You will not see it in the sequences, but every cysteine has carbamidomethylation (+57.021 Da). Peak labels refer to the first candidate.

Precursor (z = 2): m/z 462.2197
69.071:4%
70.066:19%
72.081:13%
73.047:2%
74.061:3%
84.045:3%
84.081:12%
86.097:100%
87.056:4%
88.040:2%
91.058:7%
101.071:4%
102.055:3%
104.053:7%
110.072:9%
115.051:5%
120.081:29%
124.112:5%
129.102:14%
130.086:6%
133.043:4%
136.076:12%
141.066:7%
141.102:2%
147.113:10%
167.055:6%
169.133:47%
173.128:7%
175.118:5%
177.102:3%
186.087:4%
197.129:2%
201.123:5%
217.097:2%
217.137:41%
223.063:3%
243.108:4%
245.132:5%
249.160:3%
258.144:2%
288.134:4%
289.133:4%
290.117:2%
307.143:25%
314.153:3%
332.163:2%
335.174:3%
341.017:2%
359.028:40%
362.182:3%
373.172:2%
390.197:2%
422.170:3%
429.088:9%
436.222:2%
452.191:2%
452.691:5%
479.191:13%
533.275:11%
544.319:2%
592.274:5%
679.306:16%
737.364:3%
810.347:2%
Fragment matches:
* 147.113 = y1
* 307.143 = y2
* 422.170 = y3
* 479.191 = y4
* 592.274 = y5
* 679.306 = y6
* 810.347 = y7
* 245.132 = b2
* 332.163 = b3
* 129.102 = y1-18
* 130.086 = y1-17
* 289.133 = y2-18
* 290.117 = y2-17
* 314.153 = b3-18
* 217.137 = a2
* 173.128 = internal SL-28
* 201.123 = internal SL
* 258.144 = internal SLG
* 373.172 = internal SLGD
* 84.081 = imm K-17
* 86.097 = imm L/I
* 88.040 = imm D
* 104.053 = imm M
* 133.043 = imm C(cam)
Interpretation: IMSLGDCK (prob. 0.99)
Modifications: only the fixed ones
Formula: C37H66N10O13S2
Explained intensity: 49%
Precursor neutral mass: 922.425 Da
Stretches of unproven order: none

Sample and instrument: Derived from Dicentrarchus labrax. Sample conditions: material: liver; time: 85 days of feeding. The proteins underwent trypsin digestion. For these measurements the instrument was Q Exactive.